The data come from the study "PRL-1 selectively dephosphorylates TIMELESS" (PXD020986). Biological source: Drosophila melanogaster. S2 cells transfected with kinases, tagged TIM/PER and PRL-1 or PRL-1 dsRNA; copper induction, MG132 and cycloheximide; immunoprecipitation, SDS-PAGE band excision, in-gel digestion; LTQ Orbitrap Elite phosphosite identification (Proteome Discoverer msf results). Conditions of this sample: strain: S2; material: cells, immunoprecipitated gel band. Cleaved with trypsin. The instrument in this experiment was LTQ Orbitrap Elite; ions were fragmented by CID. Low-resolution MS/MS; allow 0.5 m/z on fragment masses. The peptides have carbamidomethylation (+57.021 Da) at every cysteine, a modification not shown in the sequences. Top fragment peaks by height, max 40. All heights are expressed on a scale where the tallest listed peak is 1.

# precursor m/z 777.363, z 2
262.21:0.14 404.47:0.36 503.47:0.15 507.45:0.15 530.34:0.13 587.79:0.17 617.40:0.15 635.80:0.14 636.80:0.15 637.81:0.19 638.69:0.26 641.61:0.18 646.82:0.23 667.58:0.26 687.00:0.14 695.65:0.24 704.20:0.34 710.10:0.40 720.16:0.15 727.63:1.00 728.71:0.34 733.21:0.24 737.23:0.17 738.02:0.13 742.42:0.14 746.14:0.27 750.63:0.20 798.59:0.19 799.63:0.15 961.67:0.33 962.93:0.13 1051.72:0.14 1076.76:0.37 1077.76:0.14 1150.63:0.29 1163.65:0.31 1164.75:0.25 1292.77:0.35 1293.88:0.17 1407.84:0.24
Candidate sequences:
1. FNESS[Formyl]YASHVSAVK, 80%
2. FNES[Formyl]SYASHVSAVK, 10%
Same sequence; the site is what is uncertain.
Protein match: Protein timeless (tim, P49021); Position in protein: 451-464; Organism: Drosophila melanogaster
Annotation (best match): y7 727.63, y10 1076.76, y4 404.47, y12 1292.77, y7 isotope 728.71, y13^2+ 704.20, y9 961.67, y11 1163.65, b10 1150.63, y11 isotope 1164.75, b13 1407.84, y8 798.59, y12 isotope 1293.88, y5 503.47, b2 262.21, y10 isotope 1077.76, b9 1051.72